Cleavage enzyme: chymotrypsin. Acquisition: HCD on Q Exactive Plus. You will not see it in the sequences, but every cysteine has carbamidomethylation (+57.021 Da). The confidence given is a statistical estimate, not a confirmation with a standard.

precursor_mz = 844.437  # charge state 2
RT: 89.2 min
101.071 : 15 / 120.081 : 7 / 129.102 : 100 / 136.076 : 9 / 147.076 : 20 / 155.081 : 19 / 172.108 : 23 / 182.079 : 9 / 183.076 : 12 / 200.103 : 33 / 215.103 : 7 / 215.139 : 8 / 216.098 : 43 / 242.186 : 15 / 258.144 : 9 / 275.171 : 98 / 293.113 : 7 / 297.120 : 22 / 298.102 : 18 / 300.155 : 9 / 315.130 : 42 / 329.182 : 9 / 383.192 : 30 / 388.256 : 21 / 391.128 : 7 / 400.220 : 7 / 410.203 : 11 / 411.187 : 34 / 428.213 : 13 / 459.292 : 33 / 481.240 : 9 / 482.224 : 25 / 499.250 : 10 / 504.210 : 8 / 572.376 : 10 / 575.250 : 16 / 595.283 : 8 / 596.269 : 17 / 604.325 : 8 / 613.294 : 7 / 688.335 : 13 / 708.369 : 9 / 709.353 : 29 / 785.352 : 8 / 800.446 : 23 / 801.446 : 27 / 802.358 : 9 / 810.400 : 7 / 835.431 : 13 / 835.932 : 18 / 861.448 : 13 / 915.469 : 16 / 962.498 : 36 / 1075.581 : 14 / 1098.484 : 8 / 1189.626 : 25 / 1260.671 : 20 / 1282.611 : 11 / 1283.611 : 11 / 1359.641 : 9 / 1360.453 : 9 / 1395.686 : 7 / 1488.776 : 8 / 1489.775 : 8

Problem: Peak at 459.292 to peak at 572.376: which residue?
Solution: Peak-to-peak difference 113.084; matches leucine or isoleucine (L/I), residue mass 113.084.

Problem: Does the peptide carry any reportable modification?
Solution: No.

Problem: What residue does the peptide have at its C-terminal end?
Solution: Q, glutamine.

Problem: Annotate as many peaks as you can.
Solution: 101.071: a1; 147.076: y1; 172.108: a2; 183.076: b2-17; 200.103: b2; 215.139: internal-IT; 242.186: internal-IK; 258.144: y2-17; 275.171: y2; 297.120: b3-18; 298.102: b3-17; 300.155: internal-ADL; 315.130: b3; 329.182: internal-NIT; 388.256: y3; 391.128: internal-TCE; 400.220: a4; 410.203: b4-18; 411.187: b4-17; 428.213: b4; 459.292: y4; 481.240: b5-18; 482.224: b5-17; 499.250: b5; 504.210: internal-ITCE; 572.376: y5; 595.283: b6-18; 596.269: b6-17; 613.294: b6; 708.369: b7-18; 709.353: b7-17; 810.400: b8-17; 835.431: p-18^2; 835.932: p-17^2; 861.448: y7; 962.498: y8; 1075.581: y9; 1098.484: b10-18; 1189.626: y10; 1260.671: y11; 1282.611: b12-18; 1283.611: b12-18+i; 1395.686: b13-18; 1488.776: y13; 1489.775: y13+i

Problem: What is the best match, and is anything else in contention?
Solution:
1. QADLANITCEIAIKQ - 0.99

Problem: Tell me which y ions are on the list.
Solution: y1, y2, y3, y4, y5, y7, y8, y9, y10, y11 and y13.

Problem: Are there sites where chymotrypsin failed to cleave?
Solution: 1 skipped, after L4.

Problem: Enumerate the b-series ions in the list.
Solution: b2, b3, b4, b5 and b6.

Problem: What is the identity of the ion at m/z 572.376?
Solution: m/z 572.376 is labelled y5, which refers to the last 5 residues (IAIKQ), charge 1+.